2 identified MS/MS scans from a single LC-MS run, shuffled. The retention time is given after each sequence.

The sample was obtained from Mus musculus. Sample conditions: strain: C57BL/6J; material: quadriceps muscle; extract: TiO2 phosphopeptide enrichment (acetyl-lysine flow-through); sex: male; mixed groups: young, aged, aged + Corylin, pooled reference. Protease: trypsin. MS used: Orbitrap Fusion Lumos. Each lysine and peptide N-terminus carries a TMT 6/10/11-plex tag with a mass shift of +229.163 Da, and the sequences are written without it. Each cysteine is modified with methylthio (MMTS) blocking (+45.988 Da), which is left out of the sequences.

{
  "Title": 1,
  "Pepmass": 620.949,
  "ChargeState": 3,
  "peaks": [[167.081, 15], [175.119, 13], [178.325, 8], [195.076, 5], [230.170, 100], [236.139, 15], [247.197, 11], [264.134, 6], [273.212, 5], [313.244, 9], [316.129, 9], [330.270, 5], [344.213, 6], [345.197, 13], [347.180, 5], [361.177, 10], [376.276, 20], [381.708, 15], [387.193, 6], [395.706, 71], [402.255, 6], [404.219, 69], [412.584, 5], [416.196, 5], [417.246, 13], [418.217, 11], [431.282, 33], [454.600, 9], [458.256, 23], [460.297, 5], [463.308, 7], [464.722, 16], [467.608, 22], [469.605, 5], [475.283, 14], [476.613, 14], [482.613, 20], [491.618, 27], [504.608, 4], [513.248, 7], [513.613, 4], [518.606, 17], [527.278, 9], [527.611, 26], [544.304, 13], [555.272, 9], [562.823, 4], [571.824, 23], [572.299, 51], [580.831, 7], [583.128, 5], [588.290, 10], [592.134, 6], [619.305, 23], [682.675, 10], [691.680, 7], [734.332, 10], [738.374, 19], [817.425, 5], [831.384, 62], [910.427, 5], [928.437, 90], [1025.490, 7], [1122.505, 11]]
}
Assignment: NNNPS[Phospho]PPPDSDLER (99%)
Peaks accounted for: 230.170 cleaved tag; 928.437 y(8)+; 831.384 y(7)+; 572.299 b(3)+; 619.305 y(5)+; 458.256 b(2)+; 738.374 b(5)-H3PO4+; 464.722 y(8)++; 417.246 y(3)+; 544.304 a(3)+; 175.119 y(1)+; 734.332 y(6)+; 588.290 parent-H3PO4+++; 555.272 b(3)-NH3+; 1025.490 y(9)+; 513.248 y(9)++; 344.213 b(1)+; 416.196 y(7)++; 910.427 y(8)-H2O+
RT: 27.5 min

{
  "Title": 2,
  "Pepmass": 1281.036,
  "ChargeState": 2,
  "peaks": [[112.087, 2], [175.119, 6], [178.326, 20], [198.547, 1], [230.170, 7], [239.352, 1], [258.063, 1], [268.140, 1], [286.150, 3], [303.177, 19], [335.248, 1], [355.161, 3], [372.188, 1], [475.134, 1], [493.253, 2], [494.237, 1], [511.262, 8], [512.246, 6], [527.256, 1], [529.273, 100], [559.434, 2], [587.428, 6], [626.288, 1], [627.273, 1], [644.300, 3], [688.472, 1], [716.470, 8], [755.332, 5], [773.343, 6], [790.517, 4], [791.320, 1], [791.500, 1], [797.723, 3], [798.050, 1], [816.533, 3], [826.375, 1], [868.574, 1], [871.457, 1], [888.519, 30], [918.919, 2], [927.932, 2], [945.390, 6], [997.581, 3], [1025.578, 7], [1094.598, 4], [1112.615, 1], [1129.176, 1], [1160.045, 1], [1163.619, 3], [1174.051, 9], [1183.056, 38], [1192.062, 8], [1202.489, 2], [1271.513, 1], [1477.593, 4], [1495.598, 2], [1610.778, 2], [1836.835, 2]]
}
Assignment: KEGDHS[Phospho]S[Phospho]QEGDEDPEQR (99%)
Peaks accounted for: 529.273 y(4)+; 888.519 b(4)+; 303.177 y(2)+; 716.470 b(2)+; 511.262 y(4)-H2O+; 230.170 cleaved tag; 1025.578 b(5)+; 587.428 b(1)+; 512.246 y(4)-NH3+; 773.343 y(6)+; 175.119 y(1)+; 945.390 y(8)+; 755.332 y(6)-H2O+; 1094.598 b(6)-H3PO4+; 286.150 y(2)-NH3+; 997.581 a(5)+; 644.300 y(5)+; 355.161 internal PEQ; 559.434 a(1)+; 112.087 imm. R-NH3; 1202.489 y(10)+; 627.273 y(5)-NH3+; 626.288 y(5)-H2O+; 688.472 a(2)+; 1271.513 y(11)-H3PO4+
RT: 17.8 min